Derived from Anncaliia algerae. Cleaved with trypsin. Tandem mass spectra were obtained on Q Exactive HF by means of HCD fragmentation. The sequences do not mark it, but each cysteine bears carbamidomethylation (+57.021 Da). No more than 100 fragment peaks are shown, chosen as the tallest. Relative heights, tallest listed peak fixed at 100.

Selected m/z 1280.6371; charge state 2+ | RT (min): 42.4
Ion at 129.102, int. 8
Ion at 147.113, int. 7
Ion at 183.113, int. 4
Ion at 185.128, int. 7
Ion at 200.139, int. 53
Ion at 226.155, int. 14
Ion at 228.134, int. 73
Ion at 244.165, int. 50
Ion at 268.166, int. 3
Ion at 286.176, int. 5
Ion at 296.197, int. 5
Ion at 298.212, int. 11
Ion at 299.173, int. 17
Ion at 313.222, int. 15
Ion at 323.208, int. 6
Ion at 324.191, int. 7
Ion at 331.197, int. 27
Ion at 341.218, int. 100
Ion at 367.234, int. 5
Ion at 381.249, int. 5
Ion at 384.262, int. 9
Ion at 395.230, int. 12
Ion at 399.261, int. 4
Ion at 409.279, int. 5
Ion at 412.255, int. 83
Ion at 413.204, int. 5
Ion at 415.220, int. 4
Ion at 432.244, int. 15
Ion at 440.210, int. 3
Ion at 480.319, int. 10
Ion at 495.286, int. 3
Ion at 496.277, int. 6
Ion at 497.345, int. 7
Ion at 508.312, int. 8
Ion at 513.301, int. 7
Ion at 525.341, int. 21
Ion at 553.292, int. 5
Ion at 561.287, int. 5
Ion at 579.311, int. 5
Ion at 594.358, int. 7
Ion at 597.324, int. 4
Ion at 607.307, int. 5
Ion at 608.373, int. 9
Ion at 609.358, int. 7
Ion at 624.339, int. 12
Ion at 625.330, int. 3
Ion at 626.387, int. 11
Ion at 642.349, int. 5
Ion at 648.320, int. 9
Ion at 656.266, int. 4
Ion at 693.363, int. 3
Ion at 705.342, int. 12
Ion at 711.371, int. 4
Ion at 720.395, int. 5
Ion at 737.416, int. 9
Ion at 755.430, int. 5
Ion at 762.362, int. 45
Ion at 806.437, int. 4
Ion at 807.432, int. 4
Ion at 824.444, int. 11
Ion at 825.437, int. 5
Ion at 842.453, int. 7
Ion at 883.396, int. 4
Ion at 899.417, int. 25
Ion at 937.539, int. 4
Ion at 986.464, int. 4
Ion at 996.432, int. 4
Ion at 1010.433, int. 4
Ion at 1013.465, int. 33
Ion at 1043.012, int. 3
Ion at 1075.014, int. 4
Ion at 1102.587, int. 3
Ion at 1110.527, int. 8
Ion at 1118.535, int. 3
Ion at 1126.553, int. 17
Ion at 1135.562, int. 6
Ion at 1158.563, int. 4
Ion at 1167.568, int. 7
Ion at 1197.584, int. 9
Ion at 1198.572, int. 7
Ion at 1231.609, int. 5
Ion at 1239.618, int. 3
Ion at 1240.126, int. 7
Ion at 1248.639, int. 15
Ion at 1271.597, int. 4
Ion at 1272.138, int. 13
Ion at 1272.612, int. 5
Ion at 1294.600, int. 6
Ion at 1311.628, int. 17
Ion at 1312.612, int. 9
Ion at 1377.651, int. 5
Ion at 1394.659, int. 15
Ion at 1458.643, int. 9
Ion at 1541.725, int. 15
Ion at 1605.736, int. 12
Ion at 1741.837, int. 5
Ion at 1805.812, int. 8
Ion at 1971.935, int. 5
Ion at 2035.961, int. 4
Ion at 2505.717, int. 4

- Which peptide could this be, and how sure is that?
  NLLALTESLFM[Oxidation]NAINHGGSETSPK, 0.99

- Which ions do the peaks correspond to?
  129.10: y1-H2O
147.11: y1
185.13: internal LA
200.14: a2
226.16: y2-H2O
228.13: b2
244.17: y2
268.17: internal ALT-H2O
286.18: internal ALT
298.21: internal LLA
299.17: internal NAI
313.22: a3
323.21: b3-H2O
324.19: b3-NH3
331.20: y3
341.22: b3
384.26: a4
395.23: b4-NH3
399.26: internal LALT
412.26: b4
415.22: y4-NH3
432.24: y4
497.35: a5
508.31: b5-NH3
525.34: b5
561.29: y5
608.37: b6-H2O
609.36: b6-NH3
626.39: b6
648.32: y6
705.34: y7
737.42: b7-H2O
755.43: b7
762.36: y8
824.44: b8-H2O
825.44: b8-NH3
899.42: y9
937.54: b9-H2O
996.43: y10-NH3
1013.47: y10
1043.01: y20-CH4SO++
1075.01: y20++
1110.53: y21++
1126.55: y11
1158.56: y22-NH3++
1197.58: y12
1198.57: b23-H2O++
1248.64: precursor-CH4SO++
1294.60: y13-NH3
1311.63: y13
1394.66: y14-CH4SO
1541.73: y15-CH4SO
1605.74: y15
1971.94: y19-CH4SO

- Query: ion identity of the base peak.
  The peak at m/z 341.218 comes from b3, that is, the first 3 residues (NLL), charge 1+.

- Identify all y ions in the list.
  y1, y2, y3, y4, y5, y6, y7, y8, y9, y10, y11, y12, y13, y15, y20 and y21.

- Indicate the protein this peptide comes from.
  Uncharacterized protein (H312_03514, A0A059EW76), residues 145 to 168.

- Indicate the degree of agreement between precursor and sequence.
  Error -1.7 ppm vs. calculated m/z 1280.6392.